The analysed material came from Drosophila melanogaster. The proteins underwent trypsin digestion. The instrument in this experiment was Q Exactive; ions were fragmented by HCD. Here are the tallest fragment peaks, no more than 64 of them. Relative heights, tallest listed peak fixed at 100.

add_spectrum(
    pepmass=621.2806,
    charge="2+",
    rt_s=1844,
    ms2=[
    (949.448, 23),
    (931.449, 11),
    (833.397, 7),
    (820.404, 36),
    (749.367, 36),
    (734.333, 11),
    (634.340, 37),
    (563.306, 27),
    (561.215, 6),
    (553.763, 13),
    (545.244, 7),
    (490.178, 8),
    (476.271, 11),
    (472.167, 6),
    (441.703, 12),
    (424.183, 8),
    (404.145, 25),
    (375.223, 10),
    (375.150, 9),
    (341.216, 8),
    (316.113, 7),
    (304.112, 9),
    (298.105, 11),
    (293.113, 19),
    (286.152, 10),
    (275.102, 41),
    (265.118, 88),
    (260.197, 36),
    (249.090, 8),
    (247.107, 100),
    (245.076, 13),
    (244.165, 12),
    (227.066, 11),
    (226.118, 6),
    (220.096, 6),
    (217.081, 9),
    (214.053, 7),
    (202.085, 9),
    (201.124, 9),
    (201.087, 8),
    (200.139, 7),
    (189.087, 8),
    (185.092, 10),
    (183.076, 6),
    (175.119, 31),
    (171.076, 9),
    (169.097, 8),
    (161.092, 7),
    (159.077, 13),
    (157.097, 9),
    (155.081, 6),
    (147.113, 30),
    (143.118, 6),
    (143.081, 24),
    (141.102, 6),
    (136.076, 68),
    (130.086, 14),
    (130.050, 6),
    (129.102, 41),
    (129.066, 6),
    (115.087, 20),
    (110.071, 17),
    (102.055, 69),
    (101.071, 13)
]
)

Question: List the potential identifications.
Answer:
#1 EYEADASTDIK [almost certain, 99%]

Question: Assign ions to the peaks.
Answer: 102.055 [a1], 129.102 [y1-H2O], 130.086 [y1-NH3], 136.076 [imm(Y)], 147.113 [y1], 159.077 [internal-AS], 161.092 [internal-ST-CO], 171.076 [internal-ST-H2O], 183.076 [internal-EA-H2O], 189.087 [internal-ST], 201.087 [internal-EA], 217.081 [internal-TD], 260.197 [y2], 265.118 [a2], 275.102 [b2-H2O], 293.113 [b2], 298.105 [internal-EAD-H2O], 304.112 [internal-STD], 316.113 [internal-EAD], 375.150 [internal-DAST], 375.223 [y3], 404.145 [b3-H2O], 476.271 [y4], 563.306 [y5], 634.340 [y6], 749.367 [y7], 820.404 [y8], 949.448 [y9]

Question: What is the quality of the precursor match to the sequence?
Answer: Compared with the calculated m/z (621.2802), the error amounts to +0.6 ppm.

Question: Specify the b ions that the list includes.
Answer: b2.